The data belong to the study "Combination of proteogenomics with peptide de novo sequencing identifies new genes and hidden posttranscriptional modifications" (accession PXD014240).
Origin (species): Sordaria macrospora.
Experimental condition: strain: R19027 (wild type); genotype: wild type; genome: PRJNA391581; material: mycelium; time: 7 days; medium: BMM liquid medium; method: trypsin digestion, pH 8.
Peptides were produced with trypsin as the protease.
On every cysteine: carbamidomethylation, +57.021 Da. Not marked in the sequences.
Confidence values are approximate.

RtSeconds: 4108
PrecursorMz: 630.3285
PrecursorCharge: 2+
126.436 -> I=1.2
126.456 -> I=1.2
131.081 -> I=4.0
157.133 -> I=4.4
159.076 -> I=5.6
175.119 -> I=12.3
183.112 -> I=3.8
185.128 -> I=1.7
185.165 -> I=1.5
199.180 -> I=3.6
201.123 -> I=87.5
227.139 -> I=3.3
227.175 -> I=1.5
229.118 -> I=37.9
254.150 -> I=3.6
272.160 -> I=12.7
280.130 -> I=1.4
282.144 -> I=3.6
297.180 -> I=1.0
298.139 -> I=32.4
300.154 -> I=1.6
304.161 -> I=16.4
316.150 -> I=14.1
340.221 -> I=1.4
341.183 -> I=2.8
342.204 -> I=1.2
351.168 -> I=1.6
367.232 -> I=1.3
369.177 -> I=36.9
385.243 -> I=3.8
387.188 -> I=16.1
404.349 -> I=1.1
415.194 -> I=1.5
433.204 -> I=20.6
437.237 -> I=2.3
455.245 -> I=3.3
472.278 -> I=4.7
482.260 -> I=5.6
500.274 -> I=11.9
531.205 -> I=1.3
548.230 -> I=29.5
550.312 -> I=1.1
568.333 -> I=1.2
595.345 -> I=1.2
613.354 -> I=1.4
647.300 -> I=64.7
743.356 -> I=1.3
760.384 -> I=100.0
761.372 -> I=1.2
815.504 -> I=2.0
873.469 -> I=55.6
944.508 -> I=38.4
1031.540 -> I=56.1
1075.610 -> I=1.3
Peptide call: DLSALLVDEER
Conf.: 99%
Modified residues: none; Calculated monoisotopic mass: 1258.6405 Da; Error: +1.5 ppm; From protein: ENTH domain-containing protein (SMACR_03415, A0A8S8ZF98); Protein positions: 128-138; Protein's organism: Sordaria macrospora; Precursor neutral mass: 1258.642 Da; Order not fixed by the main ion series: D1-L2
Labelled peaks:
* 131.08 = int. SA-CO
* 157.13 = int. AL-CO
* 159.08 = int. SA
* 175.12 = y1
* 185.13 = int. AL
* 199.18 = int. LL-CO
* 201.12 = a2
* 227.18 = int. LL
* 229.12 = b2
* 254.15 = int. LSA-H2O
* 272.16 = int. LSA
* 298.14 = b3-H2O
* 304.16 = y2
* 316.15 = b3
* 369.18 = b4-H2O
* 385.24 = int. LSAL
* 387.19 = b4
* 415.19 = y3-H2O
* 433.20 = y3
* 437.24 = y7²⁺
* 472.28 = a5
* 482.26 = b5-H2O
* 500.27 = b5
* 531.21 = y4-NH3
* 548.23 = y4
* 595.35 = b6-H2O
* 613.35 = b6
* 647.30 = y5
* 743.36 = y6-NH3
* 760.38 = y6
* 873.47 = y7
* 944.51 = y8
* 1031.54 = y9